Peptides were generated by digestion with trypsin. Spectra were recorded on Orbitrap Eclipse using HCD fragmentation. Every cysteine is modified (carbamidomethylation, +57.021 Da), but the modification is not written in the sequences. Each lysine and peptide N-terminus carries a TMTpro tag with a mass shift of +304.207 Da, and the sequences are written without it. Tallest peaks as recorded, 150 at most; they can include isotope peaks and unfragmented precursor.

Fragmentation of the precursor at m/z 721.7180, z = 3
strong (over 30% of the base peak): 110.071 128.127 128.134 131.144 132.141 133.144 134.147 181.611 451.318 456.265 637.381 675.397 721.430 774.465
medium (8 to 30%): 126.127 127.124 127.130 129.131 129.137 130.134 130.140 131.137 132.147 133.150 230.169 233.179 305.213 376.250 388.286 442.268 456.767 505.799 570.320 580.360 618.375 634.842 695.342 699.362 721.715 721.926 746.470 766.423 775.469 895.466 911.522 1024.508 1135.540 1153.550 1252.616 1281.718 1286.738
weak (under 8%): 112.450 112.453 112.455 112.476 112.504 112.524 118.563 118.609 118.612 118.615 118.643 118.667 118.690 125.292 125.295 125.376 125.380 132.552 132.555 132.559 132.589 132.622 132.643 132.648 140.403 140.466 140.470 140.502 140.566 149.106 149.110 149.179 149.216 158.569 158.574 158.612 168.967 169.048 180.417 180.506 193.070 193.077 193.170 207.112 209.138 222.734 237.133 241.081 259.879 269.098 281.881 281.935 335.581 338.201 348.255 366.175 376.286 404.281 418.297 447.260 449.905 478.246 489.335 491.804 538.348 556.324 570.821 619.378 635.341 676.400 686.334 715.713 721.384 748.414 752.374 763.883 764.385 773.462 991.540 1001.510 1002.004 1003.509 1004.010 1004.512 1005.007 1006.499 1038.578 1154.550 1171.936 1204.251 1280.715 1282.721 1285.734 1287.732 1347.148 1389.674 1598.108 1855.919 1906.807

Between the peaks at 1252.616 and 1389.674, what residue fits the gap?
The gap is 137.058, which matches histidine (H), residue mass 137.059.

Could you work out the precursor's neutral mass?
The m/z less the proton mass (1.00728), all multiplied by 3, is 2162.132 Da.

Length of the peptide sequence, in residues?
Residue count: 14.

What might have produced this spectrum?
ALEGVHVEEEEGEK
Chance of being right: 99%

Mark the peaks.
110.071 -> Imm-H, 126.127 -> reporter ion, 127.124 -> reporter ion, 127.130 -> reporter ion, 128.127 -> reporter ion, 128.134 -> reporter ion, 129.131 -> reporter ion, 129.137 -> reporter ion, 130.134 -> reporter ion, 130.140 -> reporter ion, 131.137 -> reporter ion, 131.144 -> reporter ion, 132.141 -> reporter ion, 132.147 -> reporter ion, 133.144 -> reporter ion, 133.150 -> reporter ion, 134.147 -> reporter ion, 209.138 -> int(VH-CO), 237.133 -> int(VH), 305.213 -> tag ion, 348.255 -> a1, 366.175 -> int(HVE), 376.250 -> b1, 447.260 -> b6-H2O++, 451.318 -> y1, 456.265 -> b6++, 456.767 -> b6++ M+1, 489.335 -> b2, 505.799 -> b7++, 570.320 -> b8++, 570.821 -> b8++ M+1, 580.360 -> y2, 618.375 -> b3, 619.378 -> b3 M+1, 634.842 -> b9++, 635.341 -> b9++ M+1, 637.381 -> y3, 675.397 -> b4, 676.400 -> b4 M+1, 686.334 -> y9-H2O++, 695.342 -> y9++, 699.362 -> b10++, 715.713 -> precursor-H2O+++, 721.715 -> precursor+++, 746.470 -> a5, 748.414 -> y4-H2O, 763.883 -> b11++, 764.385 -> b11++ M+1, 766.423 -> y4, 774.465 -> b5, 775.469 -> b5 M+1, 895.466 -> y5, 911.522 -> b6, 1006.499 -> y6-H2O, 1024.508 -> y6, 1135.540 -> y7-H2O, 1153.550 -> y7, 1154.550 -> y7 M+1, 1252.616 -> y8, 1389.674 -> y9

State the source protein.
Nuclear autoantigenic sperm protein (NASP, P49321), residues 109 to 122.

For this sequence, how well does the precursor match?
We calculate m/z 721.7190, so the error is -1.4 ppm.

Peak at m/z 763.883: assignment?
Assignment for m/z 763.883: b11++, i.e. the first 11 residues (ALEGVHVEEEE), charge 2+.

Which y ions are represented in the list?
y1, y2, y3, y4, y5, y6, y7, y8 and y9.